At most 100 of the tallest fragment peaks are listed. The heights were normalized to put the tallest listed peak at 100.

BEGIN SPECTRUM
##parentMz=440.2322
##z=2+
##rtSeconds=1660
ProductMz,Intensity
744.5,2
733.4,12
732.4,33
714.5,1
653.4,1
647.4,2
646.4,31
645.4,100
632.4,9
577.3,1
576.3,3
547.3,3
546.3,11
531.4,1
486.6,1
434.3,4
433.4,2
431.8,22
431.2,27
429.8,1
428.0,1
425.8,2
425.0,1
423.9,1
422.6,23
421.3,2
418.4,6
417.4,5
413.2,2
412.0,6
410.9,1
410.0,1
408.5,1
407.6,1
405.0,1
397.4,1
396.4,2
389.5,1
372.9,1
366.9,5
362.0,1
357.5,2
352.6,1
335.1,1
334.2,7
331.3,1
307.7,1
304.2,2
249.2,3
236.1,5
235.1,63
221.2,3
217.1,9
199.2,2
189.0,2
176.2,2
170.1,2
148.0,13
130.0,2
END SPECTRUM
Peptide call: FRELVSE, probability 90%
Modifications: none
Chemical formula: C39H62N10O13
Calculated monoisotopic mass: 878.4498 Da
Matched intensity: 69%
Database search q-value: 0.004
Precursor neutral mass: 878.450 Da
Cleavage: one end was not made by the enzyme
Identified fragments: 645.4 = b5 | 235.1 = y2 | 732.4 = y6 | 646.4 = b5 isotope | 431.2 = p-H2O^2 | 148.0 = y1 | 733.4 = y6 isotope | 546.3 = b4 | 217.1 = y2-H2O | 334.2 = y3 | 547.3 = b4 isotope | 576.3 = y5 | 304.2 = b2 | 577.3 = y5 isotope

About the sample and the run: Sample details: run type: standard; material: synthetic tryptic peptide pool. The fragmentation method was CID, and the measurements were made on Orbitrap Fusion ETD. Fragment m/z values are accurate only to about 0.5. These are synthetic peptides, not a digest.